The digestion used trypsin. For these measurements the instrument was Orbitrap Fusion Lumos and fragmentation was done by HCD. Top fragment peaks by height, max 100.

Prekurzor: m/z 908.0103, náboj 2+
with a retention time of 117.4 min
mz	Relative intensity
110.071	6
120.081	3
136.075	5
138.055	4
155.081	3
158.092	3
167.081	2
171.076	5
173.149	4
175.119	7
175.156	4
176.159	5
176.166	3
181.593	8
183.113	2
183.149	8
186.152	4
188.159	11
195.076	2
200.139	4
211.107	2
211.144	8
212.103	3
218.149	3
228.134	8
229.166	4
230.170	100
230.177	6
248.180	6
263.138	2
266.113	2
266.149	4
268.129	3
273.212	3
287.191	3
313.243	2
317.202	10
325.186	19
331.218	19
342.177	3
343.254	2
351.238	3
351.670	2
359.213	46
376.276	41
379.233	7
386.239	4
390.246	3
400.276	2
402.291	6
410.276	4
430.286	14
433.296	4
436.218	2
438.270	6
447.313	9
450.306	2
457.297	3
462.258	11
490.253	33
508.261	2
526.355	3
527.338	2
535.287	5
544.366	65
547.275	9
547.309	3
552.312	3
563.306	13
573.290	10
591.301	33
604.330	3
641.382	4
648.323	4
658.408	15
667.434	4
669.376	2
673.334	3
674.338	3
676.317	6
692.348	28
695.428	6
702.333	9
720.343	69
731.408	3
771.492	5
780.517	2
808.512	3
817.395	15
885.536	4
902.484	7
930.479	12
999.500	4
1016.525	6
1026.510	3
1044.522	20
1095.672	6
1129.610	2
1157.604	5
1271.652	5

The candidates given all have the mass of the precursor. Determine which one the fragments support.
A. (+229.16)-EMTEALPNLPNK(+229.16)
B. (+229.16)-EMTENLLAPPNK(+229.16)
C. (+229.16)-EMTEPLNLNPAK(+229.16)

C
Number of matched b and y ions: 6 for A, 6 for B and 16 for C.

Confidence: confident, 99%
Identified fragments: 376.28 y(1), 447.31 y(2), 544.37 y(3), 658.41 y(4), 771.49 y(5), 885.54 y(6), 1095.67 y(8), 359.21 b(1), 490.25 b(2), 591.30 b(3), 720.34 b(4), 817.40 b(5), 930.48 b(6), 1044.52 b(7), 1157.60 b(8), 1271.65 b(9), 430.29 y(2)-NH3, 526.36 y(3)-H2O, 527.34 y(3)-NH3, 641.38 y(4)-NH3, 573.29 b(3)-H2O, 702.33 b(4)-H2O, 1026.51 b(7)-H2O, 331.22 a(1), 462.26 a(2), 563.31 a(3), 692.35 a(4), 902.48 a(6), 1016.53 a(7), 1129.61 a(8), 183.15 int(PL-CO), 200.14 int(LN-CO), 211.14 int(PL), 212.10 int(NP), 228.13 int(LN), 325.19 int(PLN), 342.18 int(NLN), 438.27 int(PLNL), 552.31 int(PLNLN), 230.17 whole tag